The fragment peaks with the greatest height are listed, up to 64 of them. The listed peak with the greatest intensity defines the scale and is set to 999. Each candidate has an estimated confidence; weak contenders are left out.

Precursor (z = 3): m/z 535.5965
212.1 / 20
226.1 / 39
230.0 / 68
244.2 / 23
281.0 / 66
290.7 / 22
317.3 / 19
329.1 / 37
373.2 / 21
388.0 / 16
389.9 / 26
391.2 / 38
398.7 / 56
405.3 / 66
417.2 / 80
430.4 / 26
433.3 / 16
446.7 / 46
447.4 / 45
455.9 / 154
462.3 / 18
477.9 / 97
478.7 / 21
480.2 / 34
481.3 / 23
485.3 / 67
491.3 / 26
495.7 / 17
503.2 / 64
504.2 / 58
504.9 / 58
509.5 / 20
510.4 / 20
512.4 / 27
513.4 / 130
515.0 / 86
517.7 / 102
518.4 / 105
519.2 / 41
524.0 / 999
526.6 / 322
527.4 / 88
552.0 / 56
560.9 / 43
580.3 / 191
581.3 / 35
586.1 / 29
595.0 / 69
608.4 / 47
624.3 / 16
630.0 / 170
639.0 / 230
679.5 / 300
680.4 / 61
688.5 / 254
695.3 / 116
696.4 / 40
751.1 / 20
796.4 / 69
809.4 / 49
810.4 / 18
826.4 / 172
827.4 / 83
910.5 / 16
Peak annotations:
y3: 417.2
y4: 580.3
y5: 695.3
y6: 796.4
y6²⁺: 398.7
y8²⁺: 512.4
y9²⁺: 560.9
y10²⁺: 639.0
y11²⁺: 688.5
b2: 230.0
b3: 329.1
b4: 485.3
b7: 809.4
b7²⁺: 405.3
b9²⁺: 513.4
y10-H2O²⁺: 630.0
y11-H2O²⁺: 679.5
b2-H2O: 212.1
y7²⁺ or b8²⁺: 455.9
y4 M+1: 581.3
y5 M+1: 696.4
b7 M+1: 810.4
Candidate: DNVRPLNTDYNQR
Reliability: secure
Mods: none
Elemental formula: C66H105N23O24
Error: -1.6 ppm
Intensity explained: 41%
Stretches of unproven order: D1-N2, L6-N7, N11-R13

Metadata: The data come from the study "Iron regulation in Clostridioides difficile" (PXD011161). Sample: Clostridioides difficile 050-P50-2011. The study examines how Clostridioides difficile adapts to iron limitation and what role the ferric uptake regulator Fur plays, using transcriptomics, proteomics and metabolomics. Wild type and a fur mutant were grown in minimal medium with low (0.2 µM) or high (15 µM) iron and harvested in exponential phase. Cells lysed by sonication in urea/thiourea/CHAPS buffer, acetone precipitation, SDS-PAGE with lanes cut into 10 slices, in-gel trypsin digestion; nanoLC (self-packed C18, 80 min acetic acid/acetonitrile gradient) on an Orbitrap Elite. Recorded for this sample: material: cells (cytoplasmic proteome); genotype: wild type; treatment: low iron; dose: 0.2 µM iron; time: exponential growth phase; medium: Clostridium difficile minimal medium (CDMM). Cleavage enzyme: trypsin. Recorded with CID fragmentation (instrument: LTQ Orbitrap Elite). MS2 resolution: low (0.5 m/z tolerance).